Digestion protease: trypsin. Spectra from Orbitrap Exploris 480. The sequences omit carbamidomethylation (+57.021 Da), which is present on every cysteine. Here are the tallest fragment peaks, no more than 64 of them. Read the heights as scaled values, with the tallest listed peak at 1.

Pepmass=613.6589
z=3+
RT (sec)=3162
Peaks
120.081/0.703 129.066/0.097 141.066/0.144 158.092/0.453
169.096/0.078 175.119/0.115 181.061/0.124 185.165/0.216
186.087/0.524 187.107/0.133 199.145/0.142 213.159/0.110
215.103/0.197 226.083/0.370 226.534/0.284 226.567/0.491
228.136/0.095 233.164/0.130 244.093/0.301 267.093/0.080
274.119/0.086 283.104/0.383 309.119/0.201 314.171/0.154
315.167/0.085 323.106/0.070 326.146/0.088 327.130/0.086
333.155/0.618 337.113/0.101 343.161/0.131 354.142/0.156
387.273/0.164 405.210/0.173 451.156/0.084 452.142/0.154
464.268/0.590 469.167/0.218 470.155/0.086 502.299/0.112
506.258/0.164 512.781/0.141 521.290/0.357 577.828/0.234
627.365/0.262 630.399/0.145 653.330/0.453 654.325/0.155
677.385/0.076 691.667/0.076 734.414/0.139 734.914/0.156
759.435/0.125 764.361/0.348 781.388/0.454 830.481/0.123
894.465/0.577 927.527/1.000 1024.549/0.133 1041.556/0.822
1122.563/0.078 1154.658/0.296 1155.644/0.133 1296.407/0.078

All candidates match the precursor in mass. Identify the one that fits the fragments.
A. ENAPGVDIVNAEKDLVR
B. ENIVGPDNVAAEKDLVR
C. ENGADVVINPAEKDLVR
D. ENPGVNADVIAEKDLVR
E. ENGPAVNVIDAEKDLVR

(C)
b and y ions that find a matching peak: 7 for A, 7 for B, 14 for C, 7 for D and 9 for E.

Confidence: 99%
Matched peaks:
y8+ 927.527
y8++ 464.268
y1-NH3+ 158.092
b3-H2O+ 283.104
b2-H2O+ 226.083
y9++ 521.290
b2+ 244.093
y10+ 1154.658
y11++ 627.365
y10++ 577.828
b5-H2O+ 469.167
internal VI-CO 185.165
internal DV 215.103
y3+ 387.273
b4-H2O+ 354.142
y13++ 13C 734.914
internal DVV 314.171
y5+ 630.399
internal VV 199.145
y9-NH3++ 512.781
y13++ 734.414
internal DV-CO 187.107
y9-NH3+ 1024.549
internal GADV 343.161
y6+ 759.435
y7+ 830.481
y1+ 175.119
y4+ 502.299
internal VI 213.159
internal GA 129.066
internal IN 228.136
b5-NH3+ 470.155
internal PA 169.096
Probably co-isolated: NAFIQFTGNSK, 2+, precursor 613.81. Ions: b2+ 186.087, b3+ 333.155, y4+ 405.210, y5+ 506.258, y6+ 653.330, y7+ 781.388, y8+ 894.465